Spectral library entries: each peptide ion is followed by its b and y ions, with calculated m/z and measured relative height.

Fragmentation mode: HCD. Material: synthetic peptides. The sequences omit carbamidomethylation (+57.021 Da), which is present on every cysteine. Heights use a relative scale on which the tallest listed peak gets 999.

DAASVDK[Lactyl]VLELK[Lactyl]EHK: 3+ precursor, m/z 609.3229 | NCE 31
147.113 89 [y1]
187.071 999 [b2]
207.111 2 [y3^2]
258.108 193 [b3]
284.172 159 [y2]
307.169 2 [y4^2]
345.140 49 [b4]
363.711 18 [y5^2]
413.214 90 [y3]
428.232 11 [y6^2]
444.209 21 [b5]
484.774 28 [y7^2]
534.308 22 [y8^2]
550.777 1 [b10^2]
559.236 8 [b6]
607.319 2 [b11^2]
613.330 122 [y4]
634.366 85 [y9^2]
691.880 204 [y10^2]
707.377 1 [b12^2]
726.414 180 [y5]
741.414 101 [y11^2]
759.352 8 [b7]
784.930 185 [y12^2]
820.449 167 [y13^2]
855.457 228 [y6]
968.541 410 [y7]
1067.609 188 [y8]
1213.631 1 [b11]
1267.726 35 [y9]
1382.753 59 [y10]
1481.821 2 [y11]
1568.853 1 [y12]

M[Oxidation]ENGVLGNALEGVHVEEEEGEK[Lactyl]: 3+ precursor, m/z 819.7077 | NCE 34
110.071 999 [y1^2]
277.085 553 [b2]
391.128 407 [b3]
448.150 245 [b4]
719.343 261 [b14^2]
778.360 331 [y13^2]
813.878 212 [y14^2]
870.900 274 [y15^2]
921.368 334 [y7]
955.953 779 [y17^2]
1005.487 253 [y18^2]
1020.437 505 [y8]
1091.019 575 [y20^2]
1157.496 713 [y9]
1313.586 597 [y11]
1442.628 452 [y12]

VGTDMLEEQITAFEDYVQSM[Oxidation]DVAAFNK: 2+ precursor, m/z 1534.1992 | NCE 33
147.113 527 [y1]
261.156 371 [y2]
373.172 534 [b4]
408.224 682 [y3]
479.261 665 [y4]
504.212 396 [b5]
550.298 999 [y5]
649.367 449 [y6]
998.461 360 [y9]
1003.440 445 [b9]

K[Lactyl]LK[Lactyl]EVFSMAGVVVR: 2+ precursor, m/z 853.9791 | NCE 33
175.119 230 [y1]
274.187 58 [y2]
314.207 404 [b2]
373.256 110 [y3]
472.324 34 [y4]
514.324 560 [b3]
529.346 145 [y5]
600.383 175 [y6]
643.366 180 [b4]
731.423 145 [y7]
742.435 38 [b5]
818.455 497 [y8]
965.524 999 [y9]
1064.592 642 [y10]
1193.635 783 [y11]
1393.751 738 [y12]
1506.835 119 [y13]

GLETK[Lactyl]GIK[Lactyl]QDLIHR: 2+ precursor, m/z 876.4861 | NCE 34
171.113 262 [b2]
175.119 518 [y1]
300.155 113 [b3]
312.178 340 [y2]
425.262 192 [y3]
538.346 217 [y4]
653.373 140 [y5]
676.388 77 [y10^2]
726.912 72 [y11^2]
781.432 260 [y6]
791.433 44 [y12^2]
981.548 706 [y7]
1094.632 193 [y8]
1151.653 999 [y9]
1351.769 196 [y10]
1452.817 140 [y11]

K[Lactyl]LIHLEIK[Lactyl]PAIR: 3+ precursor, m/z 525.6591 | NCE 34
175.119 97 [y1]
228.650 100 [y4^2]
282.679 18 [b4^2]
288.203 30 [y2]
314.207 54 [b2]
328.708 22 [y5^2]
339.221 17 [b5^2]
359.240 74 [y3]
385.250 6 [y6^2]
403.742 49 [b6^2]
427.292 40 [b3]
456.293 999 [y4]
460.284 4 [b7^2]
506.313 3 [y8^2]
560.342 3 [b8^2]
564.350 149 [b4]
574.843 49 [y9^2]
631.385 4 [y10^2]
656.409 147 [y5]
677.434 102 [b5]
687.927 6 [y11^2]
769.493 104 [y6]
806.477 309 [b6]
898.536 95 [y7]
919.561 195 [b7]
1011.620 83 [y8]
1119.677 9 [b8]
1148.679 5 [y9]

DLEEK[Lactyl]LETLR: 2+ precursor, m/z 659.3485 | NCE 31
175.119 393 [y1]
229.118 991 [b2]
288.203 174 [y2]
316.192 14 [y5^2]
358.161 309 [b3]
389.251 644 [y3]
416.250 35 [y6^2]
480.772 36 [y7^2]
487.203 115 [b4]
518.293 935 [y4]
545.293 13 [y8^2]
572.293 44 [b9^2]
601.835 2 [y9^2]
631.377 999 [y5]
687.320 82 [b5]
800.404 30 [b6]
831.493 714 [y6]
929.446 9 [b7]
960.536 899 [y7]
1089.579 757 [y8]